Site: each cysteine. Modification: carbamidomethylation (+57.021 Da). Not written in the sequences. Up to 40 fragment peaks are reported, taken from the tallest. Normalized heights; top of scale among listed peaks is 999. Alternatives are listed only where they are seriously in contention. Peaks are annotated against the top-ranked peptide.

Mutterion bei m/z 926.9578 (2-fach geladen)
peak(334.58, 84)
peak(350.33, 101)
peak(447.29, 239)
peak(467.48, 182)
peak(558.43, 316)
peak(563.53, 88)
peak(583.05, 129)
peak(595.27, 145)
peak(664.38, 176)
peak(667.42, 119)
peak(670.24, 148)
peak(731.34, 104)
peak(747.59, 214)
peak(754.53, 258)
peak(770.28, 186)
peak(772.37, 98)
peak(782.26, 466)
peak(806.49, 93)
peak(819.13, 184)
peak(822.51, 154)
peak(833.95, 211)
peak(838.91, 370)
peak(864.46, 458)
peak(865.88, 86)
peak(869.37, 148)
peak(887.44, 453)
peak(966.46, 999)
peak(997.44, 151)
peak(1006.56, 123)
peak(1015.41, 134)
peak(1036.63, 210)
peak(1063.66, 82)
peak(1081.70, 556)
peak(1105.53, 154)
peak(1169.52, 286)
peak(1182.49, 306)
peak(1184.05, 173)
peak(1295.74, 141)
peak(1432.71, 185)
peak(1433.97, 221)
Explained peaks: 667.42 y5, 966.46 y8, 1081.70 y9, 1182.49 y10, 1295.74 y11, 1432.71 y12, 833.95 y14(2+), 350.33 b3, 558.43 b5, 772.37 b7, 887.44 b8, 1015.41 b9, 754.53 b7-H2O, 869.37 b8-H2O, 997.44 b9-H2O, 1169.52 b11-NH3
Best match: SVYAHLTDKGNEYLDK (confident, 99%)
Chemical formula: C82H125N21O28 | Theoretical neutral mass: 1851.9003 Da | Matched intensity: 50% | Cleavages seen: 9 of 15 | Protein: Uncharacterized HTH-type transcriptional regulator YkoM (ykoM, O34949) | Measured neutral mass: 1851.901 Da

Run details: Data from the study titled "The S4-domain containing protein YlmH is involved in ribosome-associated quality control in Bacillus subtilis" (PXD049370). The sample analysed here came from Bacillus subtilis subsp. subtilis str. 168. Recorded for this sample: strain: 168; material: cells; medium: LB; extract: anti-FLAG affinity pull-down, in-gel tryptic digest. For digestion, trypsin was used. MS used: Q Exactive Plus. Fragment tolerance: 0.5 m/z.